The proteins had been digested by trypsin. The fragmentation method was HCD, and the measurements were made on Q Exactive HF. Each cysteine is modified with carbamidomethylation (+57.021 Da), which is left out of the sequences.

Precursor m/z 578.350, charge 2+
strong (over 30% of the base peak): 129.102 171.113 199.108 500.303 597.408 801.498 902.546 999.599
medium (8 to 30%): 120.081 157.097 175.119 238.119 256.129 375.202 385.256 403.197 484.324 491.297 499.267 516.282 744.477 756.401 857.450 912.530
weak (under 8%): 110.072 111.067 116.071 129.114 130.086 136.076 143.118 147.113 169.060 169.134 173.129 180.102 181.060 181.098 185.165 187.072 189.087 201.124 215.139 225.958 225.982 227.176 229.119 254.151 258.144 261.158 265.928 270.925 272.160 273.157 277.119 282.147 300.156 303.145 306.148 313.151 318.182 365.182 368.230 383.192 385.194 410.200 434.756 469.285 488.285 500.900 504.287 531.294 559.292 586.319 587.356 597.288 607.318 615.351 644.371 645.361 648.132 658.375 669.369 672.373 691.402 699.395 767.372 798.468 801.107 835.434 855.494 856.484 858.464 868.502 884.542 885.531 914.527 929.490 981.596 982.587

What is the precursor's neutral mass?
Evaluating 2 × (m/z − 1.00728) gives 1154.685 Da.

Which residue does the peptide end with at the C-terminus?
The residue is arginine (R).

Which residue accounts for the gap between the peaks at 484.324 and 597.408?
The residue mass of leucine or isoleucine (L/I) is 113.084, which matches the gap of 113.084.

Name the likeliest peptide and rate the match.
GVPTGFIVPIR (very strong)

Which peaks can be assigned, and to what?
- y9^2+, 500.303
- y7, 801.498
- y8, 902.546
- y5, 597.408
- a2, 129.102
- internal-PT, 199.108
- internal-PT-CO, 171.113
- y9, 999.599
- y4, 484.324
- y3, 385.256
- y6, 744.477
- internal-PTGF, 403.197
- F immonium, 120.081
- internal-PTGFI, 516.282
- y1, 175.119
- y9-H2O^2+, 491.297
- internal-PTG, 256.129
- internal-PTG-H2O, 238.119
- b2, 157.097
- internal-PTGFIV, 615.351
- y3-NH3, 368.230
- internal-PT-H2O, 181.098
- b3, 254.151
- y8-H2O, 884.542
- internal-GFI, 318.182
- a6, 531.294
- R immonium, 129.114
- b7, 672.373
- internal-FI, 261.158
- b6, 559.292

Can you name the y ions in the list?
y1, y3, y4, y5, y6, y7, y8 and y9.

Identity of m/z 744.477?
m/z 744.477 corresponds to y6, i.e. the last 6 residues (FIVPIR), charge 1+.

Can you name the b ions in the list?
b2, b3, b6 and b7.

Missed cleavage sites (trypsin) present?
Missed cleavages: none.